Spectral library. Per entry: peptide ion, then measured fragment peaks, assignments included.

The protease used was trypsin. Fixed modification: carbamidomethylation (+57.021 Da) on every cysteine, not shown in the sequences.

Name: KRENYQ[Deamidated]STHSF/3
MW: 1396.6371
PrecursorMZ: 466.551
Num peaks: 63
110.071 79 Imm-H
120.085 63
129.100 76
136.076 70 Imm-Y
195.096 67
209.096 70
233.151 63
253.118 79 y2
272.158 50
296.128 76
332.181 88
374.215 127
377.164 50
394.214 165
411.535 54
431.203 51
449.193 51
460.550 63 parent-H2O(3+)
460.871 76 parent-NH3(3+)
460.906 77
468.169 50
511.268 92 b4-NH3
512.237 51
528.289 114 b4
538.275 50
540.276 63
550.261 50
555.804 63
573.268 146 b9(2+)
578.260 167 y5
613.334 50
640.305 54
674.311 76
686.351 38
689.294 89 y6-H2O
690.309 21
690.367 51
691.349 38 b5
695.381 38
707.313 38 y6
712.417 254
742.414 29
744.398 38
761.384 38
803.362 76 b6-NH3
810.344 90
845.382 76
912.377 25
949.438 29
954.568 79
972.432 25
990.448 29 b8-H2O
991.431 25 b8-NH3
1006.494 25
1008.460 38 b8
1026.470 25
1073.477 76
1111.640 76
1117.536 50
1181.494 57
1232.588 79 b10
1291.654 92
1397.668 999
Conf.: probable, 95%

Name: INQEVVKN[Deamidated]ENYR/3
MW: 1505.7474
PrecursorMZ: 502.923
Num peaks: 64
84.086 253
86.100 952
129.103 556
132.080 194
136.082 156
158.095 194 y1-NH3
175.122 350 y1
181.063 117
183.117 175
201.129 117
211.103 155 b2-NH3
212.107 194
226.082 416
226.094 155
228.136 175 b2
229.122 136
230.116 155
240.095 136
241.088 146
243.110 389
250.119 117
258.113 175
310.105 194
321.162 194 y2-NH3
337.112 137
338.181 191 y2
339.169 155 b3-NH3
355.128 291
357.187 175
372.153 194
412.694 155 y6(2+)
418.173 122
435.203 194 y3-NH3
436.191 117
452.219 311 y3
452.245 136
454.189 253
471.223 136
472.260 122
563.247 161 y4-H2O
576.286 136 y9(2+)
581.262 906 y4
581.289 214
631.795 136 y10-NH3(2+)
679.273 117 y5-NH3
688.809 171 y11-NH3(2+)
696.263 435
696.286 692 y5
696.305 537
696.331 470
790.325 141
807.349 180 y6-NH3
824.336 136
824.379 999 y6
824.409 513
906.430 122 y7-NH3
923.400 155
923.441 622 y7
923.478 513
1022.483 218
1022.523 416 y8
1022.567 155
1151.508 155
1151.555 272 y9
Conf.: confident, 99%